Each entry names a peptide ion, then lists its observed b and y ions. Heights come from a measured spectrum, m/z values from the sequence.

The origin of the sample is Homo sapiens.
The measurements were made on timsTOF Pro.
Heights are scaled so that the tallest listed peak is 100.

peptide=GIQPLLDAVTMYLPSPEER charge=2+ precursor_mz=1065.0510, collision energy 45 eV
617.289:63 (y5)|714.342:100 (y6)|737.419:71 (b7)|827.426:52 (y7)|1222.577:47 (y10)

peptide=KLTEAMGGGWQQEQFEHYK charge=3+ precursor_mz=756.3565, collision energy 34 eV
310.176:46 (y2)|580.282:79 (b11²⁺)|618.786:100 (y9²⁺)|723.346:52 (y5)|845.419:36 (b9)|980.447:15 (y7)|1031.498:39 (b10)

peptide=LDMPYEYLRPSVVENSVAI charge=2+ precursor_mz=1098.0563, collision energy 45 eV
503.282:44 (y5)|830.462:100 (y8)|912.381:66 (b7)|1014.547:73 (y10)|1170.648:38 (y11)|1181.566:35 (b9)|1446.795:69 (y13)|1692.830:67 (b14)

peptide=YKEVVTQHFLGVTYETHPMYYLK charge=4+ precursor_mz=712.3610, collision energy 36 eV
310.176:33 (b5²⁺)|421.208:29 (b3)|423.260:25 (y3)|476.241:30 (y7²⁺)|493.259:38 (b8²⁺)|566.793:38 (b9²⁺)|586.324:33 (y4)|619.345:25 (b5)|651.846:29 (b11²⁺)|717.364:12 (y5)|
720.393:21 (b6)|723.342:34 (y11²⁺)|751.904:39 (b13²⁺)|814.417:100 (y6)|833.435:25 (b14²⁺)|848.451:17 (b7)|857.929:19 (y14²⁺)|931.463:26 (y15²⁺)|951.476:15 (y7)|999.993:22 (y16²⁺)|
1052.523:37 (y8)|1064.022:38 (y17²⁺)|1164.080:3 (y19²⁺)|1181.566:22 (y9)|1278.136:24 (y21²⁺)|1344.629:13 (y10)

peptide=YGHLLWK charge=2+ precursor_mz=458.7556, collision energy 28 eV
333.192:76 (y2)|358.151:83 (b3)|471.235:100 (b4)|584.319:36 (b5)|696.419:77 (y5)|753.441:43 (y6)

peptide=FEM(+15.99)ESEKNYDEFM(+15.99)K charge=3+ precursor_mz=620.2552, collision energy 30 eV
294.148:70 (y2)|424.154:57 (b3)|441.217:100 (y3)|570.259:68 (y4)|685.286:64 (y5)|783.309:38 (b12²⁺)|791.824:83 (y12²⁺)|848.349:70 (y6)|856.345:72 (y13²⁺)|962.392:98 (y7)

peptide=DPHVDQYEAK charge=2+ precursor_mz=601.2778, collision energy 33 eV
218.150:60 (y2)|350.146:100 (b3)|638.314:62 (y5)|692.300:54 (b6)|753.341:87 (y6)|852.410:66 (y7)|984.406:31 (b8)|989.469:15 (y8)

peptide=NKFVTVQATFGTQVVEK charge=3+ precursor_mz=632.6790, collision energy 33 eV
375.224:80 (y3)|489.282:78 (b4)|540.290:94 (y10²⁺)|597.319:97 (b11²⁺)|602.351:75 (y5)|647.843:85 (b12²⁺)|703.398:81 (y6)|753.912:98 (y14²⁺)|817.457:100 (b7)|827.446:92 (y15²⁺)|
875.462:38 (b16²⁺)|888.494:65 (b8)|1193.631:51 (b11)

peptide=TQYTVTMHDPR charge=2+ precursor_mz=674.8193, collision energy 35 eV
272.172:67 (y2)|393.177:59 (b3)|494.225:46 (b4)|524.258:48 (y4)|655.298:67 (y5)|756.346:61 (y6)|825.381:31 (b7)|855.414:78 (y7)|956.462:55 (y8)|1077.467:38 (b9)|
1119.525:100 (y9)

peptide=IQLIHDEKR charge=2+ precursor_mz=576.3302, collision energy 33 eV
242.150:42 (b2)|355.234:25 (b3)|468.318:11 (b4)|547.283:75 (y4)|605.377:22 (b5)|684.342:100 (y5)

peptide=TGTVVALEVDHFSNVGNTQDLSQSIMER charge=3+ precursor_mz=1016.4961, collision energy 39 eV
304.162:45 (y2)|359.193:33 (b4)|435.202:60 (y3)|458.261:44 (b5)|529.298:27 (b6)|548.286:37 (y4)|603.793:45 (y10²⁺)|635.318:41 (y5)|635.327:36 (b12²⁺)|642.382:38 (b7)|
654.317:33 (y11²⁺)|735.865:42 (b14²⁺)|739.849:54 (y13²⁺)|763.377:85 (y6)|771.425:100 (b8)|785.399:60 (b15²⁺)|789.383:45 (y14²⁺)|813.910:46 (b16²⁺)|846.404:55 (y15²⁺)|850.409:59 (y7)|
870.493:35 (b9)|870.931:30 (b17²⁺)|921.455:38 (b18²⁺)|963.455:58 (y17²⁺)|963.493:33 (y8)|985.520:39 (b10)|1042.998:28 (b20²⁺)|1078.520:32 (y9)|1099.540:36 (b21²⁺)|1203.553:29 (y21²⁺)|
1206.578:42 (y10)|1260.095:50 (y22²⁺)|1269.647:9 (b12)|1295.614:39 (y23²⁺)|1307.626:21 (y11)|1345.148:32 (y24²⁺)|1372.663:39 (b26²⁺)|1394.682:36 (y25²⁺)|1470.722:35 (b14)|1473.717:20 (y27²⁺)|
1478.690:18 (y13)|1569.791:34 (b15)

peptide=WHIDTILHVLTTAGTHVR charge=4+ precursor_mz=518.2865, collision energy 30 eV
320.680:82 (y6²⁺)|508.769:88 (b8²⁺)|512.294:94 (y4)|569.315:46 (y5)|640.353:95 (y6)|741.400:63 (y7)|955.532:100 (y9)

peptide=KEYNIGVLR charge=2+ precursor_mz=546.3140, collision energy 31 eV
288.203:37 (y2)|444.293:23 (y4)|557.377:24 (y5)|671.420:25 (y6)|834.483:41 (y7)|963.526:100 (y8)

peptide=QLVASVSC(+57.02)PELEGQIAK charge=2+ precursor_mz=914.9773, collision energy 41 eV
412.255:100 (b4)|516.314:26 (y5)|598.356:74 (b6)|645.357:35 (y6)|685.388:29 (b7)|984.536:61 (y9)|1071.514:6 (b10)|1144.567:42 (y10)|1184.598:34 (b11)|1330.667:23 (y12)|
1417.699:34 (y13)|1488.736:32 (y14)